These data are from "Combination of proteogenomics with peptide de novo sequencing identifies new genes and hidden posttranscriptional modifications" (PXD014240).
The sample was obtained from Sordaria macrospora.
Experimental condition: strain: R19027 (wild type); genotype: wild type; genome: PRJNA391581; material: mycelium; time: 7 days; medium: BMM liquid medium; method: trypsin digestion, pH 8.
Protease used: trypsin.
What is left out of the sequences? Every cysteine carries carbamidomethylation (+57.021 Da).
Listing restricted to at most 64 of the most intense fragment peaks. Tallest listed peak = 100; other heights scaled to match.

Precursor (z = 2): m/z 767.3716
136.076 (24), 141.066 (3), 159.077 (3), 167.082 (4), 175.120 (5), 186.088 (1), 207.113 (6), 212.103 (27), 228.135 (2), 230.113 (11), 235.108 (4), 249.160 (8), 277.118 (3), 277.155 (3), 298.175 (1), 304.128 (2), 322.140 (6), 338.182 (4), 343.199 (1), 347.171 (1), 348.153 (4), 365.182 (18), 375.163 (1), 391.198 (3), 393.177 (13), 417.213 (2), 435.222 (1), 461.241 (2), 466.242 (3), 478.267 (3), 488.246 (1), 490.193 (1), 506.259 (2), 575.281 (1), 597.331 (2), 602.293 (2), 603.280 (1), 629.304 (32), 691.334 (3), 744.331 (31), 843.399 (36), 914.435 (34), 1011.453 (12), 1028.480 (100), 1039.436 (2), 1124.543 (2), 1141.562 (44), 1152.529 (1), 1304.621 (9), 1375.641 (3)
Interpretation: ASAYINAVDYQYR 0.99
Chemical formula: C69H100N18O22
Precursor mass error: +1.8 ppm
Matched intensity: 94%
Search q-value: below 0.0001
Protein: Bulb-type lectin domain-containing protein (SMACR_02332, A0A8S8ZYW3)
Residues: 634-646
Precursor neutral mass: 1532.729 Da
Residues the ladder does not order: A1-S2
Fragment annotation: 136.08 is imm Y | 141.07 is b2-H2O | 159.08 is b2 | 175.12 is y1 | 186.09 is internal-NA | 207.11 is internal-AY-CO | 212.10 is b3-H2O | 228.14 is internal-IN | 230.11 is b3 | 235.11 is internal-AY | 249.16 is internal-YI-CO | 277.16 is internal-YI | 304.13 is internal-SAY-H2O | 322.14 is internal-SAY | 338.18 is y2 | 365.18 is a4 | 375.16 is b4-H2O | 391.20 is internal-YIN | 393.18 is b4 | 435.22 is internal-SAYI | 466.24 is y3 | 478.27 is a5 | 488.25 is b5-H2O | 506.26 is b5 | 602.29 is b6-H2O | 603.28 is b6-NH3 | 629.30 is y4 | 691.33 is b7 | 744.33 is y5 | 843.40 is y6 | 914.44 is y7 | 1011.45 is y8-NH3 | 1028.48 is y8 | 1124.54 is y9-NH3 | 1141.56 is y9 | 1304.62 is y10